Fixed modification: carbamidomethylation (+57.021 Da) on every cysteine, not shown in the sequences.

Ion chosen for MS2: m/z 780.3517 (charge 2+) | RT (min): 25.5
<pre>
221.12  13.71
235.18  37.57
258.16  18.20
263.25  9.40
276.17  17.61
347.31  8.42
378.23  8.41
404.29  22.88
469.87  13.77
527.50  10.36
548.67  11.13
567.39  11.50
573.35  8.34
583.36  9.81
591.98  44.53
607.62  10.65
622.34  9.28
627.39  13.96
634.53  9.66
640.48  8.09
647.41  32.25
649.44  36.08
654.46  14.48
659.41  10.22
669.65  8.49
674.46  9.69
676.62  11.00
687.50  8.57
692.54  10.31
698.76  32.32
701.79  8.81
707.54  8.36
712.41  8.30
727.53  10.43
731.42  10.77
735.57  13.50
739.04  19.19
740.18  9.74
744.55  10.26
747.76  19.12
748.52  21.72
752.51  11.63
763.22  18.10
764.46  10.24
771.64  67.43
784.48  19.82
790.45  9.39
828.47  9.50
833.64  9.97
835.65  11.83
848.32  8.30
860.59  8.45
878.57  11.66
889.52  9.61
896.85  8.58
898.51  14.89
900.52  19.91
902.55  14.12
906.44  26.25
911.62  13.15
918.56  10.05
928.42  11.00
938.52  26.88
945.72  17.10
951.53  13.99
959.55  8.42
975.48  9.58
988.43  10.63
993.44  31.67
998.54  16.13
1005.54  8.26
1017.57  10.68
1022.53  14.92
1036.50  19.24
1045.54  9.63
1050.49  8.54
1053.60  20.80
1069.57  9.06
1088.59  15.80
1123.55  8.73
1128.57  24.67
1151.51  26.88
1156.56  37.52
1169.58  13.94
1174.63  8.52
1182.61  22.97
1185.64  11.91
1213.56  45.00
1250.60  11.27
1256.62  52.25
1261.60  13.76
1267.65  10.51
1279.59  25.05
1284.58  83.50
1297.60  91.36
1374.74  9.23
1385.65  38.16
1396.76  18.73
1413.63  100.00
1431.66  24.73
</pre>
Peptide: YVDEDRQSYGAEK (99%)
Elemental formula: C66H98N18O26
Theoretical neutral mass: 1558.6900 Da
Matched intensity: 49%
Bond coverage: 11 of 12
Termini: one end was not made by the enzyme
Interpreted peaks: 276.17 -> y2, 347.31 -> y3, 404.29 -> y4, 567.39 -> y5, 654.46 -> y6, 938.52 -> y8, 469.87 -> y8++, 1053.60 -> y9, 527.50 -> y9++, 1182.61 -> y10, 591.98 -> y10++, 1297.60 -> y11, 649.44 -> y11++, 1396.76 -> y12, 698.76 -> y12++, 263.25 -> b2, 378.23 -> b3, 622.34 -> b5, 906.44 -> b7, 993.44 -> b8, 1156.56 -> b9, 1213.56 -> b10, 1284.58 -> b11, 1413.63 -> b12, 258.16 -> y2-H2O, 1036.50 -> y9-NH3, 1279.59 -> y11-H2O, 975.48 -> b8-H2O, 235.18 -> a2, 771.64 -> parent-H2O++

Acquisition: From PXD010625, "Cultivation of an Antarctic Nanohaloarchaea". Sample details: run type: fraction series; organism: Candidatus Nanohaloarchaeum antarcticus with Halorubrum lacusprofundi (enrichment co-culture); material: cells (whole cell protein extract); extract: SDS-PAGE gel slice, in-gel trypsin digest; fraction: gel slice below 52 kDa. The digestion used trypsin. Instrument = Orbitrap Fusion Lumos. Fragment masses are of low resolution, good to about 0.5 m/z.